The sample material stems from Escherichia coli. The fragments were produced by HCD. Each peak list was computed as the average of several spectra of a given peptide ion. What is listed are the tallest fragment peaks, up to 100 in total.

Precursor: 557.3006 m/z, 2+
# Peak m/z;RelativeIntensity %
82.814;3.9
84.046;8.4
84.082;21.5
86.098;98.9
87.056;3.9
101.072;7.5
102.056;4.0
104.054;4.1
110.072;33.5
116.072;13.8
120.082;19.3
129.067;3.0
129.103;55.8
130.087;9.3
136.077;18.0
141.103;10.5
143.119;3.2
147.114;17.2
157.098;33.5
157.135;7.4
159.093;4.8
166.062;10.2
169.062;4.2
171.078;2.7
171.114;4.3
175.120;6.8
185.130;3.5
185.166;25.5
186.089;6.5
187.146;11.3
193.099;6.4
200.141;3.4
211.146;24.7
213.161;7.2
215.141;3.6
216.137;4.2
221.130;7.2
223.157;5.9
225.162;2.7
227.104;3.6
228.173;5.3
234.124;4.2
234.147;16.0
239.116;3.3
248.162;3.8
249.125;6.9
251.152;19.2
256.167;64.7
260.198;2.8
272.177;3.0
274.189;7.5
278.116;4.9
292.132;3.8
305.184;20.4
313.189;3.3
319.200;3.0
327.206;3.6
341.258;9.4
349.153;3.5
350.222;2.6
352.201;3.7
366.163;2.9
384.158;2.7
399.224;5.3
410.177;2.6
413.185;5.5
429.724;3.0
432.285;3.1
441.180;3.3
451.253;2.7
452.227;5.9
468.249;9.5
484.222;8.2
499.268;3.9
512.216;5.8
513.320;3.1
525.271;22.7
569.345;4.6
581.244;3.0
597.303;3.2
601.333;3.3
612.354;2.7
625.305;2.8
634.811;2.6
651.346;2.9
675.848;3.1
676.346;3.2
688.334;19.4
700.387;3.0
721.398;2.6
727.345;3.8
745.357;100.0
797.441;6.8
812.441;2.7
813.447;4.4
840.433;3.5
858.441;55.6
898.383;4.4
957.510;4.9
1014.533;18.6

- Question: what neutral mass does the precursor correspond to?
  In daltons, 1112.587, from (m/z − 1.00728) × 2.

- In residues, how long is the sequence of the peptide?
  The peptide has 11 residues.

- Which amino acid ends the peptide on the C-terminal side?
  Lysine, written K.

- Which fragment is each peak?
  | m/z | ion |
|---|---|
| 147.114 | y1 +K |
| 234.147 | y2 +S |
| 305.184 | y3 +A |
| 468.249 | y4 +Y |
| 525.271 | y5 +G |
| 688.334 | y6 +Y |
| 745.357 | y7 +G |
| 858.441 | y8 +I |
| 429.724 | y8^2 |
| 957.510 | y9 +V |
| 1014.533 | y10 +G |
| 157.098 | b2 +VG |
| 256.167 | b3 +V |
| 130.087 | y1-17 |
| 216.137 | y2-18 |
| 727.345 | y7-18 |
| 840.433 | y8-18 |
| 129.103 | a2 |
| 228.173 | a3 |
| 143.119 | int(IG-28) |
| 171.114 | int(IG) |
| 185.166 | int(VI-28) |
| 213.161 | int(VI) |
| 278.116 | int(GYG) |
| 292.132 | int(GYA) |
| 327.206 | int(GVIG) |
| 384.158 | int(YGY) |
| 441.180 | int(GYGY) |
| 84.082 | imm. K-17 |
| 86.098 | imm. L/I |
| 136.077 | imm. Y |

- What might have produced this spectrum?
  VGVIGYGYASK - secure, 99%

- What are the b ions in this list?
  b2 and b3.

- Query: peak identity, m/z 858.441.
  m/z 858.441 is identified as y8, representing the last 8 residues (IGYGYASK), charge 1+.